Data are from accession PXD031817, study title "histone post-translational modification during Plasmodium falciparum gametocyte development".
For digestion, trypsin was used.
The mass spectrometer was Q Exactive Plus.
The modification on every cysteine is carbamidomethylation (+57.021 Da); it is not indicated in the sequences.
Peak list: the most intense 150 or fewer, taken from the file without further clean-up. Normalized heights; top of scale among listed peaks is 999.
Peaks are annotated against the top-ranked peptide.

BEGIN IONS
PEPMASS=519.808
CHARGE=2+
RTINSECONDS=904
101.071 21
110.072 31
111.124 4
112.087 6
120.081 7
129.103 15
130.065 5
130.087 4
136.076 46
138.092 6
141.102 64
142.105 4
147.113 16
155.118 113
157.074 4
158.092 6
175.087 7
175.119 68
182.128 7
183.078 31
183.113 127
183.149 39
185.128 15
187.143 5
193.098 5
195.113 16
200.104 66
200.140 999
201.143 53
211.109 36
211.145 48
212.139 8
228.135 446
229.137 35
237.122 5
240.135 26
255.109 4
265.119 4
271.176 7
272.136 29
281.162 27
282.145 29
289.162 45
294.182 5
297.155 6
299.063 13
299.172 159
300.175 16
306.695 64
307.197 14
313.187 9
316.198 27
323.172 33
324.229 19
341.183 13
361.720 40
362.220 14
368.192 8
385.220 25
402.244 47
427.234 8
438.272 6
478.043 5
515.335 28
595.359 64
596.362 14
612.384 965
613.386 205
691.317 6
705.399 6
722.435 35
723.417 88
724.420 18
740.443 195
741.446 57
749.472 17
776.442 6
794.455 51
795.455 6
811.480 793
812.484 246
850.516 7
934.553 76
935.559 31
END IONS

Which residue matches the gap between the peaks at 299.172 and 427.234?
The observed gap, 128.062, agrees with the residue mass of glutamine (Q), 128.059.

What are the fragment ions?
175.12  y1
289.16  y2
402.24  y3
515.34  y4
612.38  y5
306.70  y5^2
740.44  y6
811.48  y7
228.14  b2
299.17  b3
427.23  b4
158.09  y1-17
272.14  y2-17
385.22  y3-17
595.36  y5-17
723.42  y6-17
794.46  y7-17
211.11  b2-17
281.16  b3-18
282.15  b3-17
200.14  a2
271.18  a3
183.15  internal-PI-28
185.13  internal-IA
200.10  internal-AQ
211.15  internal-PI
297.16  internal-AQP
313.19  internal-IAQ
324.23  internal-PII
438.27  internal-PIIN
101.07  Q immonium
112.09  R-17 immonium
201.14  a2+i
229.14  b2+i
300.18  b3+i
307.20  y5^2+i
596.36  y5-17+i
613.39  y5+i
724.42  y6-17+i
741.45  y6+i
795.46  y7-17+i
812.48  y7+i

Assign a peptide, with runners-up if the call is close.
NIAQPIINR
ID confidence: almost certain

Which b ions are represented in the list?
b2, b3 and b4.